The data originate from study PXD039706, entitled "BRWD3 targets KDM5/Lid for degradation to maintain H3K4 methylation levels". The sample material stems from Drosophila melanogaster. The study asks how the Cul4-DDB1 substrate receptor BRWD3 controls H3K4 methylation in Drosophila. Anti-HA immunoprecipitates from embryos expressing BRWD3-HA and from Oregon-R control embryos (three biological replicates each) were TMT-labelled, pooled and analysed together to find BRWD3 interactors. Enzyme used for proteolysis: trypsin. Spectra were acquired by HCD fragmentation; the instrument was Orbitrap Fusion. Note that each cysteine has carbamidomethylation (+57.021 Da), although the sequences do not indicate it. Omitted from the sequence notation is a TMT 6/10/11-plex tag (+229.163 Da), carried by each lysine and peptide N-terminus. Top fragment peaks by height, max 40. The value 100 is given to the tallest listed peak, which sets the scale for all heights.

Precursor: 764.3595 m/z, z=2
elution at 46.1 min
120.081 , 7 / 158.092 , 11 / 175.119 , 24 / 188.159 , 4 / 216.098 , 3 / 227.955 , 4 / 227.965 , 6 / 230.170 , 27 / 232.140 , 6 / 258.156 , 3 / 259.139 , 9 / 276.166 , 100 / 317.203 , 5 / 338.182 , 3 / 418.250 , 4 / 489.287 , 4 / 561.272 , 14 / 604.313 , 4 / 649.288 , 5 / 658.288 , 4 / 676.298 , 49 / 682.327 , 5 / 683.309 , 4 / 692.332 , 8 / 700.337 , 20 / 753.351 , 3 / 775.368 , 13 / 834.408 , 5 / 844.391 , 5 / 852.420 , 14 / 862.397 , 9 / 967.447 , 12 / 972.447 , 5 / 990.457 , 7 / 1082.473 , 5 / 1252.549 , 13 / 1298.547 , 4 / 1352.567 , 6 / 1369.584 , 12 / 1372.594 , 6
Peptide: SEDDVSQFDTR (prob. 0.99)
Chemical formula: C60[13C]4H99N16[15N]O26
Bonds covered: 9 of 10
Organism: Drosophila melanogaster
Order taken from the database: F8-D9
Peaks accounted for: 175.119 = y1 | 276.166 = y2 | 753.351 = y6 | 852.420 = y7 | 967.447 = y8 | 1082.473 = y9 | 317.203 = b1 | 561.272 = b3 | 676.298 = b4 | 775.368 = b5 | 862.397 = b6 | 990.457 = b7 | 1252.549 = b9 | 158.092 = y1-NH3 | 258.156 = y2-H2O | 259.139 = y2-NH3 | 649.288 = y5-NH3 | 834.408 = y7-H2O | 658.288 = b4-H2O | 844.391 = b6-H2O | 972.447 = b7-H2O | 418.250 = a2 | 216.098 = SQ internal | 120.081 = F immonium | 230.170 = intact tag